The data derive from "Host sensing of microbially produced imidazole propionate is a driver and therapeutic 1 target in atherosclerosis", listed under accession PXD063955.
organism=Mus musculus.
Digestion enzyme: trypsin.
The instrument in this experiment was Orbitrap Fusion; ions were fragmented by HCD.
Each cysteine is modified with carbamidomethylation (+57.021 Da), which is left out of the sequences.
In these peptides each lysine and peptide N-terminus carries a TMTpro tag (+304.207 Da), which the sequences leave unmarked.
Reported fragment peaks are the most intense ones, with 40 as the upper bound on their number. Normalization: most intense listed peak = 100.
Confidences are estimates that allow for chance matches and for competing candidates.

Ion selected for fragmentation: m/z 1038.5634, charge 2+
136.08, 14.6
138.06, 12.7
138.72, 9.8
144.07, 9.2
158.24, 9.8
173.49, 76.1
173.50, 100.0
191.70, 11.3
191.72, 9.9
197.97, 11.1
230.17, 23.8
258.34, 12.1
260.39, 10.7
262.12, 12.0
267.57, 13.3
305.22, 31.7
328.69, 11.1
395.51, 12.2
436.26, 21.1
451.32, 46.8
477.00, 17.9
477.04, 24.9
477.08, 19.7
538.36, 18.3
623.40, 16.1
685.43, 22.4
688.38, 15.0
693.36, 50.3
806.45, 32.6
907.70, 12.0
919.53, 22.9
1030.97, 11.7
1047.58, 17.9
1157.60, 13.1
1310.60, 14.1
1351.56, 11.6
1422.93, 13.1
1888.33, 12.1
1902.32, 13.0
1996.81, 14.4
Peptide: MQELLQTQDFSK (confident, 99%)
Mods: only the fixed ones
Chemical formula: C79[13C]14H152N18[15N]4O28S
Calculated mass: 2075.1218 Da
Backbone bonds with an ion: 8 of 11
Protein match: EH domain-containing protein 1 (Ehd1, Q9WVK4)
Taxon: Mus musculus
Stretches of unproven order: Q2-E3, T7-D9
Peak labels:
ion	m/z
y1	451.32
y2	538.36
y3	685.43
y7	1157.60
b1	436.26
b3	693.36
b4	806.45
b5	919.53
b6	1047.58
cleaved tag	305.22